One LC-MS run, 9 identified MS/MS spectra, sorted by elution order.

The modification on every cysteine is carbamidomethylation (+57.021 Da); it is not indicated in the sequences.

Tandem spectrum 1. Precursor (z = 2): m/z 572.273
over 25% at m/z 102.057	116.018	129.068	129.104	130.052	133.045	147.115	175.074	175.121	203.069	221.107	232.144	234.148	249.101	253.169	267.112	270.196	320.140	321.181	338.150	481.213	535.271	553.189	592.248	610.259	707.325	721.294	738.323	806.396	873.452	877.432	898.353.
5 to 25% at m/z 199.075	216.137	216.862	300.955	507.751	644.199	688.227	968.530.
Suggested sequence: EHAVGDICSR, firm, 99%
Mods: only the fixed ones; Theoretical neutral mass: 1142.5139 Da
Peaks accounted for:
133.045  imm C(cam)
877.432  y8
267.112  b2
175.121  y1
249.101  b2-H2O
707.325  y6
806.396  y7
338.150  b3
102.057  a1
320.140  b3-H2O
535.271  y4
507.751  y9++

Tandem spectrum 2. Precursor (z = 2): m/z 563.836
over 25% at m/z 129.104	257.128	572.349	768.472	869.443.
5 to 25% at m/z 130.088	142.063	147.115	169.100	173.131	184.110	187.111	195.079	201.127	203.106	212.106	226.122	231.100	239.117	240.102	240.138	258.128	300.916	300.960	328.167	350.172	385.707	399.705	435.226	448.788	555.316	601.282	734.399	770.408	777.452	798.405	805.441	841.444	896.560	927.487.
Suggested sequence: TEKPVPQSLK, good, 90%
Mods: none; Theoretical neutral mass: 1125.6394 Da
Peaks accounted for:
129.104  y1-H2O
768.472  y7
572.349  y5
448.788  y8++
203.106  a2
231.100  b2
147.115  y1
896.560  y8
555.316  b5
130.088  y1-NH3

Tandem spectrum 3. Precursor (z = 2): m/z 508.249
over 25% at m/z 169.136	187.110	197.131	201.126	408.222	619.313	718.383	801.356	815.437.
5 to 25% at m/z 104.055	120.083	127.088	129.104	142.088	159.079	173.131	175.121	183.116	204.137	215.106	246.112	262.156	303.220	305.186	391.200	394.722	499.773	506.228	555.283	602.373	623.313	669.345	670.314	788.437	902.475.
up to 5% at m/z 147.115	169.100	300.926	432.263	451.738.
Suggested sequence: TGSFPYTDK, good, 90%
Mods: none; Theoretical neutral mass: 1014.4658 Da
Peaks accounted for:
623.313  y5
159.079  b2
120.083  imm F
246.112  b3
147.115  y1

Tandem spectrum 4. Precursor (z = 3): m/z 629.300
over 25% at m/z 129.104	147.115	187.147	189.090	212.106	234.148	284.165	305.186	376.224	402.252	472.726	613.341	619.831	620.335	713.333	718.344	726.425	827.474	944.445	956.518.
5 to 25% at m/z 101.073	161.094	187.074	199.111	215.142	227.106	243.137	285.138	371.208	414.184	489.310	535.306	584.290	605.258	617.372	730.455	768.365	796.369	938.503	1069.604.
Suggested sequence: FHEVAETQPELDDEAR, good, 90%
Mods: none; Theoretical neutral mass: 1884.8490 Da
Peaks accounted for:
944.445  y8
472.726  y8++
718.344  y6
713.333  b6
605.258  y5
101.073  imm Q
584.290  b5
414.184  b3
285.138  b2
796.369  b7-H2O
Looks chimeric with: STIETIEISHK/2 at m/z 629.35, with y1 147.115, b2 189.090, y3 371.208, y5 613.341, y6 726.425, y7 827.474, y8 956.518, y9 1069.604

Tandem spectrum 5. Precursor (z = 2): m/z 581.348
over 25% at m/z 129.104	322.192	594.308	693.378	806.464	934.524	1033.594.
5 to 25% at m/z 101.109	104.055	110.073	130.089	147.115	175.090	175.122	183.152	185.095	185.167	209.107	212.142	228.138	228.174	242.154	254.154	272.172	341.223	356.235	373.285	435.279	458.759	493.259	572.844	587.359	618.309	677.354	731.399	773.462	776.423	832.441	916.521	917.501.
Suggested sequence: KVQLVTGFNR, firm, 99%
Mods: none; Theoretical neutral mass: 1160.6666 Da
Peaks accounted for:
934.524  y8
806.464  y7
594.308  y5
693.378  y6
1033.594  y9
493.259  y4
917.501  y8-NH3
175.122  y1
916.521  y8-H2O
458.759  y8-H2O++
228.174  b2
242.154  internal-QL
101.109  a1
341.223  internal-VQL
228.138  internal-VQ
356.235  b3

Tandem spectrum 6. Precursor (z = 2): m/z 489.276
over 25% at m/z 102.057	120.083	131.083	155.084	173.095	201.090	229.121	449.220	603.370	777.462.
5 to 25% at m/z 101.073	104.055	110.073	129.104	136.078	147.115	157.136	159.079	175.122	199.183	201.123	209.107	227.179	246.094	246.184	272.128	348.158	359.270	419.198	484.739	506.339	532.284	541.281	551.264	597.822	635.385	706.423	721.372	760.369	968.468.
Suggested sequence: AEAAEFIVK, firm, 99%
Mods: none; Theoretical neutral mass: 976.5229 Da
Peaks accounted for:
173.095  a2
201.090  b2
777.462  y7
120.083  imm F
102.057  imm E
272.128  b3
419.198  internal-AAEF
706.423  y6
147.115  y1
246.184  y2
506.339  y4
129.104  y1-H2O
635.385  y5
359.270  y3
348.158  internal-AEF

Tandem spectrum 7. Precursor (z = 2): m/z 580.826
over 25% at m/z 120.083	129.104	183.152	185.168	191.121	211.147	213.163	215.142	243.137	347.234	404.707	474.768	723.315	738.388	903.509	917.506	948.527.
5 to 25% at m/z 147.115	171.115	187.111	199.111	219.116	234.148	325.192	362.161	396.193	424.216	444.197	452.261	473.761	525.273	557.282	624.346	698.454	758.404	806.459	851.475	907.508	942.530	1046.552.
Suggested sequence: IEGGDELVLSK as its M+1 isotope, good, 85% / something unlisted, speculative, 15%
Mods: none; Theoretical neutral mass: 1158.6132 Da
Peaks accounted for:
215.142  a2
917.506  y9
243.137  b2
129.104  y1-H2O
347.234  y3
234.148  y2
1046.552  y10
147.115  y1
Looks chimeric with: VLPLNVTGYGK/2 at m/z 580.85, with b2 213.163, y5 525.273, y6 624.346, y7 738.388, y8 851.475, y9 948.527

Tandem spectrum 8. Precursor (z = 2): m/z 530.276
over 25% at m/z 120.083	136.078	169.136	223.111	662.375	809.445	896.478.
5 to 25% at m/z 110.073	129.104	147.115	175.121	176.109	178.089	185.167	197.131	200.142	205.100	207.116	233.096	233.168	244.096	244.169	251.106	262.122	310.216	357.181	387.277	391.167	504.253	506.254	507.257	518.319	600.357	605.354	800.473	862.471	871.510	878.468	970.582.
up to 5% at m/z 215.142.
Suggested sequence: YSFGSMIVR, firm, 99%
Mods: none; Theoretical neutral mass: 1058.5219 Da
Peaks accounted for:
136.078  imm Y
120.083  imm F
809.445  y7
662.375  y6
223.111  a2
896.478  y8
251.106  b2
605.354  y5
175.121  y1
518.319  y4
233.096  b2-H2O
878.468  y8-H2O
387.277  y3
205.100  internal-FG
Looks chimeric with: IFNELVASLNNKPK/3 at m/z 529.64, with y1 147.115, y2 244.169, b4 504.253, y5 600.357, y7 800.473, y8 871.510, y9 970.582

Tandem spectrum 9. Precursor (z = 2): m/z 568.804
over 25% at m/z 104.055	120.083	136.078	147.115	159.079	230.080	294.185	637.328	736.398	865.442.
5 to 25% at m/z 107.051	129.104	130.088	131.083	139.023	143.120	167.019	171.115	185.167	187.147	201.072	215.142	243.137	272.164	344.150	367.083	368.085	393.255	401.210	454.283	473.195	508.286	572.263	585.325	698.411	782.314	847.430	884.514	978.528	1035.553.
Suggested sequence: TGIEVEDVFK, firm, 99%
Mods: none; Theoretical neutral mass: 1135.5761 Da
Peaks accounted for:
865.442  y7
736.398  y6
294.185  y2
159.079  b2
637.328  y5
120.083  imm F
147.115  y1
847.430  y7-H2O
143.120  internal-GI-CO
272.164  b3
508.286  y4
129.104  y1-H2O
243.137  internal-IE
215.142  internal-IE-CO
344.150  internal-VED
473.195  internal-EVED
393.255  y3
171.115  internal-GI
1035.553  y9
131.083  a2
978.528  y8
130.088  y1-NH3
401.210  b4

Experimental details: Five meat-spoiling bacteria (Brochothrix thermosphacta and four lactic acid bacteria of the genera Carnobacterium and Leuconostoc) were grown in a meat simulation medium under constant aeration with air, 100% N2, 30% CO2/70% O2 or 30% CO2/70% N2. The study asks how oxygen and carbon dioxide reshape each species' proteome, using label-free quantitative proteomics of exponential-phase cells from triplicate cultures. Sample conditions: material: bacterial cells; medium: meat simulation medium; time: exponential growth phase. Protein digestion was performed with trypsin. Acquisition: HCD on Q Exactive HF-X.